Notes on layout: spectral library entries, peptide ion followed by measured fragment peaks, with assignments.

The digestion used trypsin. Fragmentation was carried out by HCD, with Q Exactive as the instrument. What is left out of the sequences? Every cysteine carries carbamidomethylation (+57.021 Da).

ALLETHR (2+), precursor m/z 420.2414
mz: 655.351, int: 999 <y5>
mz: 638.326, int: 64 <y5-NH3>
mz: 637.342, int: 44 <y5-H2O>
mz: 595.320, int: 35
mz: 593.267, int: 63
mz: 542.267, int: 648 <y4>
mz: 525.250, int: 24
mz: 524.258, int: 89 <y4-H2O>
mz: 522.225, int: 29
mz: 507.238, int: 22
mz: 505.206, int: 21
mz: 498.248, int: 21
mz: 482.233, int: 32
mz: 481.240, int: 31 <internal-LETH>
mz: 462.220, int: 38
mz: 413.225, int: 459 <y3>
mz: 403.218, int: 31
mz: 401.987, int: 34
mz: 396.201, int: 51 <y3-NH3>
mz: 384.719, int: 21 <y6^2>
mz: 384.223, int: 36
mz: 328.178, int: 104 <y5^2>
mz: 319.172, int: 26 <y5-H2O^2>
mz: 312.178, int: 81 <y2>
mz: 304.162, int: 58
mz: 301.901, int: 34
mz: 298.211, int: 35 <b3>
mz: 295.152, int: 48 <y2-NH3>
mz: 294.158, int: 18
mz: 286.150, int: 33
mz: 274.186, int: 39
mz: 262.632, int: 33 <y4-H2O^2>
mz: 256.146, int: 24
mz: 253.192, int: 28
mz: 252.146, int: 28
mz: 243.134, int: 75 <internal-LE>
mz: 239.114, int: 76 <internal-TH>
mz: 237.123, int: 29
mz: 227.175, int: 32 <internal-LL>
mz: 215.138, int: 103 <internal-LE-CO>
mz: 208.301, int: 31
mz: 208.280, int: 51
mz: 207.114, int: 34
mz: 203.101, int: 23
mz: 201.087, int: 43
mz: 199.180, int: 99 <internal-LL-CO>
mz: 185.162, int: 18
mz: 185.128, int: 393 <b2>
mz: 185.091, int: 32
mz: 182.047, int: 18
mz: 180.115, int: 28
mz: 175.119, int: 691 <y1>
mz: 174.054, int: 20
mz: 173.128, int: 19
mz: 158.093, int: 72 <y1-NH3>
mz: 157.133, int: 982 <a2>
mz: 156.076, int: 40
mz: 147.112, int: 97
mz: 143.118, int: 40
mz: 142.122, int: 20
mz: 141.066, int: 24
mz: 140.070, int: 49
mz: 139.051, int: 21
mz: 136.075, int: 121
mz: 130.086, int: 64
mz: 129.540, int: 18
mz: 129.102, int: 102
mz: 127.257, int: 19
mz: 120.081, int: 174
mz: 116.071, int: 44
mz: 115.086, int: 21
mz: 113.071, int: 22
mz: 112.087, int: 39 <R-NH3 immonium>
mz: 110.071, int: 144 <H immonium>
Confidence in the match: 99%